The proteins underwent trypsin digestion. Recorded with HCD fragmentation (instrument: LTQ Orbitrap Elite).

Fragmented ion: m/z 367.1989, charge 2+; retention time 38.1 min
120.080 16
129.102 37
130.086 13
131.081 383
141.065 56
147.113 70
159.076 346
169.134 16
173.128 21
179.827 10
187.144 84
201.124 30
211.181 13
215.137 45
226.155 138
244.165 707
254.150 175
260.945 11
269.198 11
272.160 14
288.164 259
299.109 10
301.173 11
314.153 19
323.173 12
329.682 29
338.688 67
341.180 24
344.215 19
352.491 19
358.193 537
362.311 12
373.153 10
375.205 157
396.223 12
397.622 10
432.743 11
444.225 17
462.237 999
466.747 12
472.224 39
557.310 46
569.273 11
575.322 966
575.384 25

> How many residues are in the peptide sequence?
It contains 7 residues.

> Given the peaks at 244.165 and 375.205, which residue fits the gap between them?
The observed gap, 131.040, agrees with the residue mass of methionine (M), 131.040.

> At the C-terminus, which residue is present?
Lysine, symbol K.

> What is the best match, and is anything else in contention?
GTISMPK [confident, 99%]

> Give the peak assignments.
m/z 129.102: y1-H2O
m/z 130.086: y1-NH3
m/z 131.081: a2
m/z 141.065: b2-H2O
m/z 147.113: y1
m/z 159.076: b2
m/z 173.128: int(IS-CO)
m/z 187.144: int(TI-CO)
m/z 201.124: int(IS)
m/z 215.137: int(TI)
m/z 226.155: y2-H2O
m/z 244.165: y2
m/z 254.150: b3-H2O
m/z 272.160: b3
m/z 288.164: y5++
m/z 329.682: y6-H2O++
m/z 338.688: y6++
m/z 341.180: b4-H2O
m/z 358.193: precursor-H2O++
m/z 375.205: y3
m/z 444.225: y4-H2O
m/z 462.237: y4
m/z 472.224: b5-H2O
m/z 557.310: y5-H2O
m/z 569.273: b6-H2O
m/z 575.322: y5

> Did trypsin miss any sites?
None present.

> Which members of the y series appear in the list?
y1, y2, y3, y4, y5 and y6.